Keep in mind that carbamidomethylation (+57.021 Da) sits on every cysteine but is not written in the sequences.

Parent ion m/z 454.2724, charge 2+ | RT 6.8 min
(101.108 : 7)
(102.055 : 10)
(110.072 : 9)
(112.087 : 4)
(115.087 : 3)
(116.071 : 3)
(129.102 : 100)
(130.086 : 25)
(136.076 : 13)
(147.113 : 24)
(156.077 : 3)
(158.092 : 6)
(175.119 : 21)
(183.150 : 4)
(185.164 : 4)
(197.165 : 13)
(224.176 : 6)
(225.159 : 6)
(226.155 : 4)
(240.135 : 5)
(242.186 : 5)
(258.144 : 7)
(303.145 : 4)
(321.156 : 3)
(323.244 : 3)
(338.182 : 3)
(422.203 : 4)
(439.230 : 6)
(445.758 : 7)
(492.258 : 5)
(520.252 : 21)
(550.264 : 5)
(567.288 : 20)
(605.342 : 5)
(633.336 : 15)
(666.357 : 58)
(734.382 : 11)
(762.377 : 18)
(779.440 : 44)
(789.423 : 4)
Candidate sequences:
#1 KLVQTYR [99%]
PTMs: none
Theoretical neutral mass: 906.5287 Da
Mass error: +1.7 ppm
Neutral mass: 906.530 Da
What each peak is: 101.108 = a_1; 112.087 = imm. R-NH3; 136.076 = imm. Y; 158.092 = y_1-NH3; 175.119 = y_1; 224.176 = b_2-H2O; 225.159 = b_2-NH3; 226.155 = b_4-H2O 2+; 242.186 = b_2; 321.156 = y_2-NH3; 323.244 = b_3-H2O; 338.182 = y_2; 422.203 = y_3-NH3; 439.230 = y_3; 445.758 = prec-NH3 2+; 550.264 = y_4-NH3; 567.288 = y_4; 666.357 = y_5; 779.440 = y_6

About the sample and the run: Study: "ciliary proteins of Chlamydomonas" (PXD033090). Sample species: Chlamydomonas reinhardtii. Conditions of this sample: strain: 21gr (CC-1690, mt+); genotype: wild type; material: cilia. enzyme=trypsin. The fragmentation method was HCD, and the measurements were made on Q Exactive HF.